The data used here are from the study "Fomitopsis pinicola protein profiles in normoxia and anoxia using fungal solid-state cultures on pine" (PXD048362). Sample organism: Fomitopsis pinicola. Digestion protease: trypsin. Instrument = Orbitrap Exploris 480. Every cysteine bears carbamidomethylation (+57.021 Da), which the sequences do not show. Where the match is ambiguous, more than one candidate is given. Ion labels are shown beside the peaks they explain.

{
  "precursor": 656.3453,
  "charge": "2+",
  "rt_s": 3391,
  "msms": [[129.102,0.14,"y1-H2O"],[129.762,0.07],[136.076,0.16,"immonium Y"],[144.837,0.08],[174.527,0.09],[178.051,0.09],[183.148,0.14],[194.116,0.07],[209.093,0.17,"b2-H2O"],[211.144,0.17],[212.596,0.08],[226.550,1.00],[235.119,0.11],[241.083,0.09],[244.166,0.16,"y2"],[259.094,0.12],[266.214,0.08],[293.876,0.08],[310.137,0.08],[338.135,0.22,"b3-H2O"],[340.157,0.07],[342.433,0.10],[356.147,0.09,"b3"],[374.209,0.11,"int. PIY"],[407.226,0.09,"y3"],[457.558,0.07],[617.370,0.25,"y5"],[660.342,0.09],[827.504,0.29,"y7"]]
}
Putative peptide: EPEEPLPIYPK (99%)
Mass error: +0.2 ppm
Share of listed intensity explained: 38%
Backbone bonds with an ion: 5 of 10
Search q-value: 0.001
Protein: cAMP-dependent protein kinase regulatory subunit (FOMPIDRAFT_1015072, S8FX12)
Protein positions: 195-205
Neutral mass: 1310.676 Da
Specificity: one end was not made by the enzyme
Stretches of unproven order: E1-E3, P5-L6, P7-I8, P10-K11